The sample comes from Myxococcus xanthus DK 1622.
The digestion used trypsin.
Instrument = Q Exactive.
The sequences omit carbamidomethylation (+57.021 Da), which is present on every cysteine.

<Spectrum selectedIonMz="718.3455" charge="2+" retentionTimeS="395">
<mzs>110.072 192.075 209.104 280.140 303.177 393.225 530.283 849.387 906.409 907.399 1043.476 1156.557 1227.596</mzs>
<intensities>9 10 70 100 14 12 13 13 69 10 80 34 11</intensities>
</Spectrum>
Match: AHALHGGMTQEQR 99%
Chemical formula: C58H94N22O19S
Calculated mass: 1434.6786 Da
Precursor error: -1.5 ppm
Backbone bonds with an ion: 6 of 12
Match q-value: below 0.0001
Organism: Myxococcus xanthus
Measured neutral mass: 1434.676 Da
Fragment matches:
- Imm-H, 110.072
- b2, 209.104
- b3, 280.140
- y2, 303.177
- b4, 393.225
- b5, 530.283
- y7, 849.387
- y8, 906.409
- y9, 1043.476
- y10, 1156.557
- y11, 1227.596